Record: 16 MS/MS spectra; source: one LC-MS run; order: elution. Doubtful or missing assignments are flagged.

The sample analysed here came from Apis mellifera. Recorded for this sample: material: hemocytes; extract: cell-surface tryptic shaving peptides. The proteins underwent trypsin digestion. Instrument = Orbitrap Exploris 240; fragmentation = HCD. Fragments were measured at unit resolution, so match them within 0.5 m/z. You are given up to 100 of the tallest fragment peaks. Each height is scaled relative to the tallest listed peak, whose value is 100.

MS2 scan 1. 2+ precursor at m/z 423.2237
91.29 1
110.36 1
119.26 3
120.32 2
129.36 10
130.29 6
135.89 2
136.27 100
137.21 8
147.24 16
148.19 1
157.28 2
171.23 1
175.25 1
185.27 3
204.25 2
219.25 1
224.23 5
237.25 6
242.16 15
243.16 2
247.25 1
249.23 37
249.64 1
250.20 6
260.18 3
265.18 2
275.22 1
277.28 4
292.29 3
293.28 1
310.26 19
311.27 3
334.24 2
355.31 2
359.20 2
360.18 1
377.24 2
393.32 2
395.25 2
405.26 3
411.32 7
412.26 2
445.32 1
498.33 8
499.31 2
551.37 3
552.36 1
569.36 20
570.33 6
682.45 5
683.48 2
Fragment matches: 147.24: y1, 310.26: y2, 411.32: y3, 498.33: y4, 569.36: y5, 682.45: y6, 277.28: b2, 292.29: y2-18, 551.37: y5-18, 260.18: b2-17, 249.23: a2, 412.26: y3 isotope, 499.31: y4 isotope, 570.33: y5 isotope, 683.48: y6 isotope
Peptide: YIASTYK, probability 99%
Mods: none | Theoretical neutral mass: 844.4331 Da | Error: -0.3 ppm | Share of listed intensity explained: 40% | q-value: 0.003 | Organism: Apis mellifera

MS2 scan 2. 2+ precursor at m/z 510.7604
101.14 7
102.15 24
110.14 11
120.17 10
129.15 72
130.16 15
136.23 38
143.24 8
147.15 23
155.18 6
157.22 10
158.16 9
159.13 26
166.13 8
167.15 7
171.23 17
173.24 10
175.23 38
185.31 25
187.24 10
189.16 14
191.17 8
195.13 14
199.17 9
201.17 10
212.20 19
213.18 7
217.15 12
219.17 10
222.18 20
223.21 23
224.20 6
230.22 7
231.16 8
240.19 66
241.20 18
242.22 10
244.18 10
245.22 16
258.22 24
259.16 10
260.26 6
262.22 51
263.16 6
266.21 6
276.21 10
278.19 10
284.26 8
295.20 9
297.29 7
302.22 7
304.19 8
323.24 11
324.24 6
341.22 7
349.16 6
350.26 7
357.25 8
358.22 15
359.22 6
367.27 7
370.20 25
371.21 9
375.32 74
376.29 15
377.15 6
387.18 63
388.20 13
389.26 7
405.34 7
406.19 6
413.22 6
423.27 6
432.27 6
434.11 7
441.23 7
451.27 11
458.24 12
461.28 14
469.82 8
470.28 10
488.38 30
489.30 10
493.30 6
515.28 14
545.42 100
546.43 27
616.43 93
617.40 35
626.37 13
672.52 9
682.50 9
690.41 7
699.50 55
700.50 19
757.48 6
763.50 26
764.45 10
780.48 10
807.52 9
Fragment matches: 175.23: y1, 262.22: y2, 375.32: y3, 488.38: y4, 545.42: y5, 616.43: y6, 763.50: y7, 258.22: b2, 405.34: b3, 157.22: y1-18, 244.18: y2-18, 357.25: y3-18, 240.19: b2-18, 387.18: b3-18, 458.24: b4-18, 515.28: b5-18, 102.15: a1, 230.22: a2, 376.29: y3 isotope, 489.30: y4 isotope, 546.43: y5 isotope, 617.40: y6 isotope, 764.45: y7 isotope
Peptide: EQM[Oxidation]AGILSR, probability 99%
Mods: oxidation on M3 | Theoretical neutral mass: 1019.5070 Da | Error: -0.7 ppm | Share of listed intensity explained: 44% | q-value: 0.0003

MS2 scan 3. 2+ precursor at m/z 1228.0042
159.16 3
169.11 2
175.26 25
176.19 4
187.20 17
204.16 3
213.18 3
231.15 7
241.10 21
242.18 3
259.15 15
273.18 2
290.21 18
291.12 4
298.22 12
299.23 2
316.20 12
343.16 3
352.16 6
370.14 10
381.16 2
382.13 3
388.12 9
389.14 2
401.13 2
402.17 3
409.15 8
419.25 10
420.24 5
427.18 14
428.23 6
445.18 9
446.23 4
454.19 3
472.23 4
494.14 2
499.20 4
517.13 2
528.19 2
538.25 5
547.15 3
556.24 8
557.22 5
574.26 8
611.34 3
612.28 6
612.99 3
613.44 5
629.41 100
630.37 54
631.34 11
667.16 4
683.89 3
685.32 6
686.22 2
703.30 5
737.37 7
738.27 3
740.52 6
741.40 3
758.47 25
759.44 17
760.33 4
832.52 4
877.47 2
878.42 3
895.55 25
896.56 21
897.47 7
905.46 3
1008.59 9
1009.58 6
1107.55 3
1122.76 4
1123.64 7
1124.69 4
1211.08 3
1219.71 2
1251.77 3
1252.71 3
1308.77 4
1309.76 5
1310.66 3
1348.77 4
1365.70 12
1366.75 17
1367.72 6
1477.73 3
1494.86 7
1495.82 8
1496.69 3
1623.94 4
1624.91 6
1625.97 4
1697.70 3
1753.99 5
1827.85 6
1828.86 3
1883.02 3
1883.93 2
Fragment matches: 175.26: y1, 290.21: y2, 419.25: y3, 629.41: y5, 758.47: y6, 895.55: y7, 1008.59: y8, 1122.76: y9, 1251.77: y10, 1308.77: y11, 1365.70: y12, 1494.86: y13, 259.15: b2, 388.12: b3, 445.18: b4, 574.26: b5, 703.30: b6, 1697.70: b15, 273.18: y2-17, 402.17: y3-17, 611.34: y5-18, 612.28: y5-17, 878.42: y7-17, 1348.77: y12-17, 1477.73: y13-17, 241.10: b2-18, 370.14: b3-18, 427.18: b4-18, 556.24: b5-18, 685.32: b6-18, 231.15: a2, 389.14: b3 isotope, 630.37: y5 isotope, 686.22: b6-18 isotope, 1009.58: y8 isotope, 1495.82: y13 isotope
Peptide: EEEGEEEEEGGENIHEPIEDR, probability 99%
Mods: none | Theoretical neutral mass: 2453.9943 Da | Error: -0.2 ppm | Share of listed intensity explained: 58% | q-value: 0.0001 | Organism: Apis mellifera

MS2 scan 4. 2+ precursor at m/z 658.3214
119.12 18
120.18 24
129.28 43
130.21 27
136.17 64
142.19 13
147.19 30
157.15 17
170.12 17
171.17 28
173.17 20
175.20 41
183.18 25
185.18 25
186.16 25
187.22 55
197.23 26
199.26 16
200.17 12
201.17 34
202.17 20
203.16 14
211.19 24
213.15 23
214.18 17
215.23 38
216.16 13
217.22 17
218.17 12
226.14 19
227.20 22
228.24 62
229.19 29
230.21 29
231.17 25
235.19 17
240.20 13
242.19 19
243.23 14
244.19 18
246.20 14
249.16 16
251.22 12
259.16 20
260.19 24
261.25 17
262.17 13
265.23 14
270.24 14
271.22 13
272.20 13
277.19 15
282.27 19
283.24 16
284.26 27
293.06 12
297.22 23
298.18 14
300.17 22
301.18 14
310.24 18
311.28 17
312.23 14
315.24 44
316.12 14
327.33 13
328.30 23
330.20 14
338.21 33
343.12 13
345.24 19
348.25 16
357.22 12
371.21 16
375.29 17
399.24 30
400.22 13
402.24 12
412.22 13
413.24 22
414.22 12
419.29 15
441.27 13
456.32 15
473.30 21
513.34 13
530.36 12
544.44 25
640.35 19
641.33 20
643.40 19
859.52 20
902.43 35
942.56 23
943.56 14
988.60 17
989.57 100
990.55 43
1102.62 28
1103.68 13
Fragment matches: none
Peptide: no confident match

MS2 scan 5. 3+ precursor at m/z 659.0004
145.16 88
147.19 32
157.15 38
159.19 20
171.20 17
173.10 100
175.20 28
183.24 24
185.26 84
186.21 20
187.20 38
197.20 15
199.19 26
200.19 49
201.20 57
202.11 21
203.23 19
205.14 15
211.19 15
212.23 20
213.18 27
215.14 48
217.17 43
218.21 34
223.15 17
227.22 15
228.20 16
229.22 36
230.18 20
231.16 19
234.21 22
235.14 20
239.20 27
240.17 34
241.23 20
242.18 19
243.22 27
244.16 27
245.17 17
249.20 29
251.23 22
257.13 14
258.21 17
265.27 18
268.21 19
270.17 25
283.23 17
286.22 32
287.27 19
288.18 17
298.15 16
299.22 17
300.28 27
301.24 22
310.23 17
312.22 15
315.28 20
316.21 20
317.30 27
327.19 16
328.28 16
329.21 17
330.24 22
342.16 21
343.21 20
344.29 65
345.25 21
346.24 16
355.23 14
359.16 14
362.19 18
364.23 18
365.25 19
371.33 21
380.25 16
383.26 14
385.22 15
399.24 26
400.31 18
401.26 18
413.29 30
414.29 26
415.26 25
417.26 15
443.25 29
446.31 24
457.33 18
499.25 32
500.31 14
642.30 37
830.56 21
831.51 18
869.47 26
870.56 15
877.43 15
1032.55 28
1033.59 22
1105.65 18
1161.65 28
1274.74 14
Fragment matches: none
Peptide: unidentified

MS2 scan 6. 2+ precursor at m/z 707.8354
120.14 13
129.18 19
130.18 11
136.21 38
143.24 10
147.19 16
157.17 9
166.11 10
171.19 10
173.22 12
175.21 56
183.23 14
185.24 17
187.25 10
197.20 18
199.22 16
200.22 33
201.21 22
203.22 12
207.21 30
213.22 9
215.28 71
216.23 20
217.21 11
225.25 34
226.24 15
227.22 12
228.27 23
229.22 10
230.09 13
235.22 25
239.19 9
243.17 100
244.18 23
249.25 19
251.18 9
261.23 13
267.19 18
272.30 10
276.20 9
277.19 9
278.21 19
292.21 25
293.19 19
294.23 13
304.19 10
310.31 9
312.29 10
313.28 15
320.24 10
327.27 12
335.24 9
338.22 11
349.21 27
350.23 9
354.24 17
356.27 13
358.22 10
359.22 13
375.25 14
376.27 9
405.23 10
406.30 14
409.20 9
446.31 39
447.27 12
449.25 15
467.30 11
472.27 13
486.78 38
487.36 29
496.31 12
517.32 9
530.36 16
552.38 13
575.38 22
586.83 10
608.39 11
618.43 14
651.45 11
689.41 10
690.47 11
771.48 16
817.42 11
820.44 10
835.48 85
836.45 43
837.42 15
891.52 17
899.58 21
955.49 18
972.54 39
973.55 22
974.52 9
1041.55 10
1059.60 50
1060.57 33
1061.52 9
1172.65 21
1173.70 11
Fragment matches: 175.21: y1, 304.19: y2, 375.25: y3, 446.31: y4, 575.38: y5, 835.48: y7, 972.54: y8, 486.78: y8^2, 1059.60: y9, 530.36: y9^2, 1172.65: y10, 586.83: y10^2, 651.45: y11^2, 243.17: b2, 356.27: b3, 157.17: y1-18, 358.22: y3-17, 689.41: y6-17, 817.42: y7-18, 955.49: y8-17, 1041.55: y9-18, 225.25: b2-18, 338.22: b3-18, 215.28: a2, 552.38: a5, 447.27: y4 isotope, 836.45: y7 isotope, 973.55: y8 isotope, 1060.57: y9 isotope, 1173.70: y10 isotope
Peptide: LELSHEMEAAER, probability 99%
Mods: none | Theoretical neutral mass: 1413.6558 Da | Error: +0.3 ppm | Share of listed intensity explained: 45% | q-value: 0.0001 | Organism: Apis mellifera

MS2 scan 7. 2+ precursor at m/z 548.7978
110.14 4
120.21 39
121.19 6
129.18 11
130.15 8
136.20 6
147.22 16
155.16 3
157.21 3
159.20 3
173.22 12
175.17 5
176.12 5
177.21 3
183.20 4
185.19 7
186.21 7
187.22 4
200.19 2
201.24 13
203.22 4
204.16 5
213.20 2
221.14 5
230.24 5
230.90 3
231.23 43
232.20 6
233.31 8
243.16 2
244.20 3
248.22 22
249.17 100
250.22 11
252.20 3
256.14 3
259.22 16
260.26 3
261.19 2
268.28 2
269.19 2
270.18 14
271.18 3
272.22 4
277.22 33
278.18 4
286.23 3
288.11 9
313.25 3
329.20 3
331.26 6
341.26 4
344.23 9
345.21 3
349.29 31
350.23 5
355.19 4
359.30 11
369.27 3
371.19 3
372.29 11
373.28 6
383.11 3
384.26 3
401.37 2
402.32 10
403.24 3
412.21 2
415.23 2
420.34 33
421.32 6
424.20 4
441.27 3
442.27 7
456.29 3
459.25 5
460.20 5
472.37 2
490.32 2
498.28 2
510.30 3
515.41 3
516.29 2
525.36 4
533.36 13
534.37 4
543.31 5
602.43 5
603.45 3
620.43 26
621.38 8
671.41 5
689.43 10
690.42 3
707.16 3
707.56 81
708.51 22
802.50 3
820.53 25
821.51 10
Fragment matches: 147.22: y1, 248.22: y2, 349.29: y3, 420.34: y4, 533.36: y5, 620.43: y6, 707.56: y7, 820.53: y8, 277.22: b2, 129.18: y1-18, 230.24: y2-18, 231.23: y2-17, 331.26: y3-18, 402.32: y4-18, 515.41: y5-18, 602.43: y6-18, 689.43: y7-18, 802.50: y8-18, 259.22: b2-18, 372.29: b3-18, 459.25: b4-18, 249.17: a2, 120.21: immonium F, 350.23: y3 isotope, 421.32: y4 isotope, 534.37: y5 isotope, 621.38: y6 isotope, 708.51: y7 isotope, 821.51: y8 isotope
Peptide: EFISSIATTK, probability 99%
Mods: none | Theoretical neutral mass: 1095.5812 Da | Error: -0.1 ppm | Share of listed intensity explained: 66% | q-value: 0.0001 | Organism: Apis mellifera

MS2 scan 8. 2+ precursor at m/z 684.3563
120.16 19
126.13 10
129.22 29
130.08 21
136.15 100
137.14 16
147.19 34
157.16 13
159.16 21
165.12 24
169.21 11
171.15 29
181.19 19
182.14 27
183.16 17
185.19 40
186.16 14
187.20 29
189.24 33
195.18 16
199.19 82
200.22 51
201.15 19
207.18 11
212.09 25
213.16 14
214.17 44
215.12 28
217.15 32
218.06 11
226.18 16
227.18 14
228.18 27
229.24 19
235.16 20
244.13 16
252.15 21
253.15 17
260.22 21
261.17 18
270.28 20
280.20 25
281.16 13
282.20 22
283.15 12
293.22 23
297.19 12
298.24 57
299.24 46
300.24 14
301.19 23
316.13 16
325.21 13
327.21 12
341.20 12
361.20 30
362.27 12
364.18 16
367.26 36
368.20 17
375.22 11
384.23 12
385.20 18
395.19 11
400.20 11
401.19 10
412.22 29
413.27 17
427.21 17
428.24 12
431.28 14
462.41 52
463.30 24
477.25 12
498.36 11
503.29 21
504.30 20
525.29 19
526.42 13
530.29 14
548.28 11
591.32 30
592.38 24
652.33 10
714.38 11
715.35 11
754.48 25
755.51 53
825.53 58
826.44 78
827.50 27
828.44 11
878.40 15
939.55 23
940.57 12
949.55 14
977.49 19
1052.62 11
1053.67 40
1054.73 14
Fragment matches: 147.19: y1, 260.22: y2, 361.20: y3, 462.41: y4, 591.32: y5, 754.48: y6, 825.53: y7, 1052.62: y9, 217.15: b2, 316.13: b3, 199.19: b2-18, 298.24: b3-18, 412.22: b4-18, 525.29: b5-18, 189.24: a2, 136.15: immonium Y
Peptide: ESVNIAYETTLK, probability 99%
Mods: none | Theoretical neutral mass: 1366.6980 Da | Error: +0.0 ppm | Share of listed intensity explained: 27% | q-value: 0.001 | Organism: Apis mellifera

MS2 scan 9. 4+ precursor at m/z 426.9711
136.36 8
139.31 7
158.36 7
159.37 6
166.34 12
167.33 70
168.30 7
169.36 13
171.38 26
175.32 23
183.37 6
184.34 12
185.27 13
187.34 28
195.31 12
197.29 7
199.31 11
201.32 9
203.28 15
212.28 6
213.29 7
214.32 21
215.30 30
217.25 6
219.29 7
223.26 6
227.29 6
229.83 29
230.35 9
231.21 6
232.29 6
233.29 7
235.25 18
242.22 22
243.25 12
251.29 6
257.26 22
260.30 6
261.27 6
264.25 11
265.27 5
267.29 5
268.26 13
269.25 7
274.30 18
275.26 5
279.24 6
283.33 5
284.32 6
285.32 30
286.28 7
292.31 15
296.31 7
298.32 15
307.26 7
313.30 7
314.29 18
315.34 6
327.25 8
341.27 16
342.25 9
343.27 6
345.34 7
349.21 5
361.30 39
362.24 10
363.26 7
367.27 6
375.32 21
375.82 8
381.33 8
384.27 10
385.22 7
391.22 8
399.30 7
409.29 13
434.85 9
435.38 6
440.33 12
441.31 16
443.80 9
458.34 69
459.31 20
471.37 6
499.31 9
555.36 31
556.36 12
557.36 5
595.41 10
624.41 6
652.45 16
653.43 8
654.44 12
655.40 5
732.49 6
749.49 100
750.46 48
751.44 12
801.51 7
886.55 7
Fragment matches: 175.32: y1, 274.30: y2, 361.30: y3, 595.41: y5, 298.32: y5^2, 652.45: y6, 749.49: y7, 375.32: y7^2, 886.55: y8, 443.80: y8^2, 260.30: b2, 257.26: y2-17, 242.22: b2-18, 341.27: b3-18, 555.36: b5-18, 654.44: b6-18, 801.51: b7-18, 232.29: a2, 229.83: y4^2 or b4^2, 440.33: b4-18 or y4-18, 441.31: b4-17 or y4-17, 458.34: y4 or b4, 362.24: y3 isotope, 653.43: y6 isotope, 750.46: y7 isotope
Peptide: QMVVDVFHPGHPSVR, probability 99%
Mods: none | Theoretical neutral mass: 1703.8566 Da | Error: -0.8 ppm | Share of listed intensity explained: 42% | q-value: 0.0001 | Organism: Apis mellifera

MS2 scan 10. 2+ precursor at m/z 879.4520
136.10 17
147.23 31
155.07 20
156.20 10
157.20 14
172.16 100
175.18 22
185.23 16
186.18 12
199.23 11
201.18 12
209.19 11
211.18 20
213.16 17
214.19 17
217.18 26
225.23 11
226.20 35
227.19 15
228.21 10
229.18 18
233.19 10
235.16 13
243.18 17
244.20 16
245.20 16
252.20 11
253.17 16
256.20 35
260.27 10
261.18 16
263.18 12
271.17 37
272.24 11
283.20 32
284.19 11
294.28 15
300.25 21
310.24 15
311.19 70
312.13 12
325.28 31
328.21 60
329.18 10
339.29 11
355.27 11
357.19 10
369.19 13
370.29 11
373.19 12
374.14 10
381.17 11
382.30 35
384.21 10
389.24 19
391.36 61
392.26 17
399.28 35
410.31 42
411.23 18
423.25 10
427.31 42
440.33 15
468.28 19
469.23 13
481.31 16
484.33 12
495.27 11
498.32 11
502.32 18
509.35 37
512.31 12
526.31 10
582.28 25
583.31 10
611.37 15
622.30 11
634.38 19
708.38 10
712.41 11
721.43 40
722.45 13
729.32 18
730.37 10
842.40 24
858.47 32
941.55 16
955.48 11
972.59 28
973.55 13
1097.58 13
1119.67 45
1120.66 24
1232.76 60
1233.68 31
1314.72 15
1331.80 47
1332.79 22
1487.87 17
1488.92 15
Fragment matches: 147.23: y1, 294.28: y2, 391.36: y3, 634.38: y5, 721.43: y6, 858.47: y7, 972.59: y8, 1119.67: y9, 1232.76: y10, 1331.80: y11, 1487.87: y13, 172.16: b2, 271.17: b3, 328.21: b4, 427.31: b5, 526.31: b6, 502.32: y4-18, 955.48: y8-17, 1314.72: y11-17, 155.07: b2-17, 253.17: b3-18, 310.24: b4-18, 311.19: b4-17, 410.31: b5-17, 509.35: b6-17, 243.18: a3, 300.25: a4, 399.28: a5, 498.32: a6, 392.26: y3 isotope, 722.45: y6 isotope, 973.55: y8 isotope, 1120.66: y9 isotope, 1233.68: y10 isotope, 1332.79: y11 isotope, 1488.92: y13 isotope
Peptide: GNVGVVLFNHSNEPFK, probability 99%
Mods: none | Theoretical neutral mass: 1756.8897 Da | Error: -0.1 ppm | Share of listed intensity explained: 53% | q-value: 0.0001 | Organism: Apis mellifera

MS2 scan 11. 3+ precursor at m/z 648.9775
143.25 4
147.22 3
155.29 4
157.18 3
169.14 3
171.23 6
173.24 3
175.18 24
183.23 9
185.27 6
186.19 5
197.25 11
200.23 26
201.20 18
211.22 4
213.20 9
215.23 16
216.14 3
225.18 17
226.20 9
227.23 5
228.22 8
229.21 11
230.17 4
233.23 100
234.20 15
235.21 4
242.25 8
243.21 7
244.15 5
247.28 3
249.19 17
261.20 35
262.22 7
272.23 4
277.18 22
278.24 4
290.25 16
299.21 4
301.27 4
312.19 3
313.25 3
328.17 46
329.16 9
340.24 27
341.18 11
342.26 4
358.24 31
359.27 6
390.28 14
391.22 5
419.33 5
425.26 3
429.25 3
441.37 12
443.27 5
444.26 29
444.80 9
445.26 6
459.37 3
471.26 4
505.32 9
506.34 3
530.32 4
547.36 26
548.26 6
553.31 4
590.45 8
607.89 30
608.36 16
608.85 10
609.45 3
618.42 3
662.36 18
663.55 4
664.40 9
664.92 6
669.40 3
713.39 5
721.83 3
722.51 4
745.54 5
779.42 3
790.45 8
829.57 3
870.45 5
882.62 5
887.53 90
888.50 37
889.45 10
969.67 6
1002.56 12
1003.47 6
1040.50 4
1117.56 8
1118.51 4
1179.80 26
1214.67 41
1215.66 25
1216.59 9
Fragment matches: 175.18: y1, 290.25: y2, 419.33: y3, 547.36: y4, 662.36: y5, 790.45: y6, 887.53: y7, 444.26: y7^2, 1002.56: y8, 1117.56: y9, 1214.67: y10, 607.89: y10^2, 664.40: y11^2, 261.20: b2, 390.28: b3, 618.42: b5, 157.18: y1-18, 272.23: y2-18, 870.45: y7-17, 233.23: a2, 590.45: a5, 391.22: b3 isotope, 548.26: y4 isotope, 663.55: y5 isotope, 888.50: y7 isotope, 1003.47: y8 isotope, 1118.51: y9 isotope, 1215.66: y10 isotope
Peptide: LFELDLPDDPKDQEDR, probability 99%
Mods: none | Theoretical neutral mass: 1943.9113 Da | Error: -0.3 ppm | Share of listed intensity explained: 49% | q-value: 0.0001 | Organism: Apis mellifera

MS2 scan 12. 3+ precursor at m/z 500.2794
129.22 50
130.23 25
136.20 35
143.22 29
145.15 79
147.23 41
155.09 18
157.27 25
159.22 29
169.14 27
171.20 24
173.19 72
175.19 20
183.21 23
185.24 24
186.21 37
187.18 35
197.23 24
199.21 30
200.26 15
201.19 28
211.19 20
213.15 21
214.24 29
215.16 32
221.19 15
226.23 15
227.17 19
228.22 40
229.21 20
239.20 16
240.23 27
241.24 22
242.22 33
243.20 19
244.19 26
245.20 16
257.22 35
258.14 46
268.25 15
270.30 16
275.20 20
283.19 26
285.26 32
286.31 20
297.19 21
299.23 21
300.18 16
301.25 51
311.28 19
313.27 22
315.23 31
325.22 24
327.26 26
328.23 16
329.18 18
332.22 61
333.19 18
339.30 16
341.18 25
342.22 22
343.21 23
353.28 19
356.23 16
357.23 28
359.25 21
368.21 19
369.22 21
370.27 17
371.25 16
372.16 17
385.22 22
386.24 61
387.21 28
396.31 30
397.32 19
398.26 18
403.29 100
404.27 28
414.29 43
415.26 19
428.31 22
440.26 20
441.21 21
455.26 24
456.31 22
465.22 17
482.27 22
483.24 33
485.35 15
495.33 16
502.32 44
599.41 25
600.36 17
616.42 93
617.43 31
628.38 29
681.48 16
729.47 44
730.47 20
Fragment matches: 147.23: y1, 275.20: y2, 332.22: y3, 403.29: y4, 502.32: y5, 616.42: y6, 729.47: y7, 173.19: b2, 244.19: b3, 301.25: b4, 414.29: b5, 257.22: y2-18, 155.09: b2-18, 283.19: b4-18, 396.31: b5-18, 495.33: b6-18, 145.15: a2, 628.38: b7 or y13^2, 404.27: y4 isotope, 617.43: y6 isotope, 730.47: y7 isotope
Peptide: TAAGIVDAALNVAGQK, probability 99%
Mods: none | Theoretical neutral mass: 1497.8151 Da | Error: +0.8 ppm | Share of listed intensity explained: 33% | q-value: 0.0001 | Organism: Apis mellifera

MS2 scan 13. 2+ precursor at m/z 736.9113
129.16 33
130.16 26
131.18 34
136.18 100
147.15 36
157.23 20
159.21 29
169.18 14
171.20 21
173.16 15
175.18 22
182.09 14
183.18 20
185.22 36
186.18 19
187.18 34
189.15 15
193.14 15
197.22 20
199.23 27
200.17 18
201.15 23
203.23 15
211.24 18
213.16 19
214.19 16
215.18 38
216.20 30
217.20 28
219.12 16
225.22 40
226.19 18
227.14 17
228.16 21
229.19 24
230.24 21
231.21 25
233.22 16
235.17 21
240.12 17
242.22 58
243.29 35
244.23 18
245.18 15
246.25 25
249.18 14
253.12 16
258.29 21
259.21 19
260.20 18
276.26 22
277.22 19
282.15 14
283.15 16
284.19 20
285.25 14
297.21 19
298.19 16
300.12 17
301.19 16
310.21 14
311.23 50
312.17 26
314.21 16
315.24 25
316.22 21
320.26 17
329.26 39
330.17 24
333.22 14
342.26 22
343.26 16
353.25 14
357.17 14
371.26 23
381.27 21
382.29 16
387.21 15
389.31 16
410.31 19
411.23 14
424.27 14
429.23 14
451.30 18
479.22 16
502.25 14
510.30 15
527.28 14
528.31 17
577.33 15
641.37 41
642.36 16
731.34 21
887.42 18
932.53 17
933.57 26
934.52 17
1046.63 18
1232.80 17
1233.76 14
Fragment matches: 147.15: y1, 276.26: y2, 389.31: y3, 502.25: y4, 932.53: y9, 242.22: b2, 329.26: b3, 129.16: y1-18, 371.26: y3-18, 225.22: b2-17, 311.23: b3-18, 410.31: b4-18
Peptide: IQSVLAMGGNLIEK, probability 99%
Mods: none | Theoretical neutral mass: 1471.8069 Da | Error: +0.8 ppm | Share of listed intensity explained: 17% | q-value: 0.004 | Organism: Apis mellifera

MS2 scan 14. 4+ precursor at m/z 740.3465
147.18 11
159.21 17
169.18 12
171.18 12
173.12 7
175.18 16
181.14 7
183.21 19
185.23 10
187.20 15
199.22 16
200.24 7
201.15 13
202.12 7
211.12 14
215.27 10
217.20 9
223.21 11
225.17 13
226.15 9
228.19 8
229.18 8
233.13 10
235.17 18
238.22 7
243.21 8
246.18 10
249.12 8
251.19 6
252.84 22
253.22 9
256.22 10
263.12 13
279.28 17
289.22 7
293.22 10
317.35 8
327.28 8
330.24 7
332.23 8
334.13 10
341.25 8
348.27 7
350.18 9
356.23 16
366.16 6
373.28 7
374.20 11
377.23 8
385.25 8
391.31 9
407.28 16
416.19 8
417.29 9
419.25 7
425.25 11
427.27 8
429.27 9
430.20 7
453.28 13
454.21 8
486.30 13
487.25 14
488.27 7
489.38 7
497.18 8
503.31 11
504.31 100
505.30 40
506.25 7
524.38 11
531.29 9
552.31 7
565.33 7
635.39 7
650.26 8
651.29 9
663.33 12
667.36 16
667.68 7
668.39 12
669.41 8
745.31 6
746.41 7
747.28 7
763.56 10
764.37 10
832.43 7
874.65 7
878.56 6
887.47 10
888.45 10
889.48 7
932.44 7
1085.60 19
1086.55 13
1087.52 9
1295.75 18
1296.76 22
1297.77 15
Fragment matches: 175.18: y1, 407.28: y3, 504.31: y4, 252.84: y4^2, 667.36: y5, 887.47: y7, 1085.60: y9, 1295.75: y11, 874.65: y15^2, 201.15: b2, 832.43: b15^2, 486.30: y4-18, 487.25: y4-17, 745.31: b7-18, 746.41: b7-17, 932.44: b9-17, 173.12: a2, 505.30: y4 isotope, 1086.55: y9 isotope
Peptide: LSNDM[Oxidation]GEVSYVSLDHPIPTGYYPTMR, probability 90%
Mods: oxidation on M5 | Theoretical neutral mass: 2957.3575 Da | Error: -0.2 ppm | Share of listed intensity explained: 31% | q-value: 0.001 | Organism: Apis mellifera

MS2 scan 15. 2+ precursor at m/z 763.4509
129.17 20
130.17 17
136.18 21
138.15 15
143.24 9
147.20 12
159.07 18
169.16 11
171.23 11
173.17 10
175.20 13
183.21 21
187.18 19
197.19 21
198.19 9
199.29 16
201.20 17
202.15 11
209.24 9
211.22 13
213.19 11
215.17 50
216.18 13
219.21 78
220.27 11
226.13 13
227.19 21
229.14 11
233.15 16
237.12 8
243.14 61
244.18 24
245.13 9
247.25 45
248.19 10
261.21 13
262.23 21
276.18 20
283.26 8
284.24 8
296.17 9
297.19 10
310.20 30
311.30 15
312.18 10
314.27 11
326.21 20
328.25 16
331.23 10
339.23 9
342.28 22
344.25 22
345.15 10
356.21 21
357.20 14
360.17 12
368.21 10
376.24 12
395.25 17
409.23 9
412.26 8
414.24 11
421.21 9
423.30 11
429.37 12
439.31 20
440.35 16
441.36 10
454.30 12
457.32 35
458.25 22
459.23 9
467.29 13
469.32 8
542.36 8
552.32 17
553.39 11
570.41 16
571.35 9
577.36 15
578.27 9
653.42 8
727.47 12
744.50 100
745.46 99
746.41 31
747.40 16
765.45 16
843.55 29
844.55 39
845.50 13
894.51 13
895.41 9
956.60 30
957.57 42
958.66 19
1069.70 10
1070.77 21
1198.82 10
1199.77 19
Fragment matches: 175.20: y1, 331.23: y3, 744.50: y7, 843.55: y8, 956.60: y9, 1069.70: y10, 1198.82: y11, 215.17: b2, 328.25: b3, 457.32: b4, 570.41: b5, 314.27: y3-17, 197.19: b2-18, 310.20: b3-18, 439.31: b4-18, 552.32: b5-18, 187.18: a2, 542.36: a5 or y5-18
Peptide: LTIEILVPSTQVGR, probability 99%
Mods: none | Theoretical neutral mass: 1524.8875 Da | Error: -0.2 ppm | Share of listed intensity explained: 24% | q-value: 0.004 | Organism: Apis mellifera

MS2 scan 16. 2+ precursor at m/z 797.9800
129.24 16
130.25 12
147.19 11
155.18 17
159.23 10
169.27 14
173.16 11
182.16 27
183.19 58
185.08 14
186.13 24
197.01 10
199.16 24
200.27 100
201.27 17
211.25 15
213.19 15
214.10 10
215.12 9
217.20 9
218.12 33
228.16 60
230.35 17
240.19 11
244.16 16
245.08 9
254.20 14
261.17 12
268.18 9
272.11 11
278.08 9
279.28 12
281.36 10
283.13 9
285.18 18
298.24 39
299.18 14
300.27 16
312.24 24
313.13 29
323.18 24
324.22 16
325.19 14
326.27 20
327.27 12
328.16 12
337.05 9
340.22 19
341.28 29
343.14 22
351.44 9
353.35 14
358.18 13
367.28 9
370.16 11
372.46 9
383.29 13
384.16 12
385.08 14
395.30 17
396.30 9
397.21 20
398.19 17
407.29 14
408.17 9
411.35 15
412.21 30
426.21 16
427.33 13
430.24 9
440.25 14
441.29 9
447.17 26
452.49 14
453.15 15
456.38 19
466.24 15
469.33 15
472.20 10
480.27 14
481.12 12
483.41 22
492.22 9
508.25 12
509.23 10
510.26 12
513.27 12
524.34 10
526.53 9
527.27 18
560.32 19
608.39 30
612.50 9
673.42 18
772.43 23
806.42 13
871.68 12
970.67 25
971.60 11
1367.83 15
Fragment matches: 147.19: y1, 218.12: y2, 447.17: y4, 560.32: y5, 673.42: y6, 772.43: y7, 871.68: y8, 970.67: y9, 1367.83: y13, 228.16: b2, 341.28: b3, 412.21: b4, 430.24: y4-17, 323.18: b3-18, 395.30: b4-17, 508.25: b5-18, 608.39: b6-17, 200.27: a2 or y2-18, 971.60: y9 isotope
Peptide: QVLANVVVVLLNDAK, probability 99%
Mods: none | Theoretical neutral mass: 1593.9454 Da | Error: +0.0 ppm | Share of listed intensity explained: 30% | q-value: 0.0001 | Organism: Apis mellifera